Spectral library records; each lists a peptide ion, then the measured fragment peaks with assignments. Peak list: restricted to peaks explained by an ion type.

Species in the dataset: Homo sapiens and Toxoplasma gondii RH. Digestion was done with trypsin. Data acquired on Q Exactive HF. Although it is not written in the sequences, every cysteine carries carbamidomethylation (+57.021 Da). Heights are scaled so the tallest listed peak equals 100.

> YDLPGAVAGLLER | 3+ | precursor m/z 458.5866
136.076  4 immonium Y; 143.118  4 int AV-CO; 155.082  2 int PG; 158.093  2 y1-NH3; 171.113  2 int AV; 175.120  18 y1; 226.119  12 int PGA; 286.151  5 y2-H2O;
304.164  9 y2; 417.246  23 y3; 530.330  10 y4; 587.352  100 y5; 658.388  95 y6
P(correct): 0.99

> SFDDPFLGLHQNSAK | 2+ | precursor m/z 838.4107
120.081  7 immonium F; 207.113  16 a2; 235.108  6 b2; 419.226  6 y4; 547.286  15 y5; 606.331  21 y11++; 667.311  6 y6-NH3; 684.345  39 y6;
797.434  8 y7; 854.449  100 y8; 950.504  9 y9-NH3; 967.536  74 y9; 1194.637  12 y11-NH3; 1211.660  89 y11
P(correct): 0.99

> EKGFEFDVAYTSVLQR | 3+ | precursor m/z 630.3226
120.081  3 immonium F; 136.076  9 immonium Y; 175.120  5 y1; 187.108  3 int SV; 240.135  2 b2-H2O; 286.151  3 y2-NH3; 303.179  3 y2; 416.265  17 y3;
515.327  25 y4; 573.268  3 b5-H2O; 602.364  64 y5; 685.395  7 y6-H2O; 703.411  100 y6; 720.338  5 b6-H2O; 835.359  22 b7-H2O; 848.463  15 y7-H2O;
853.376  67 b7; 866.475  97 y7; 919.500  18 y8-H2O; 937.512  69 y8; 952.442  21 b8; 1023.478  25 b9
P(correct): 0.99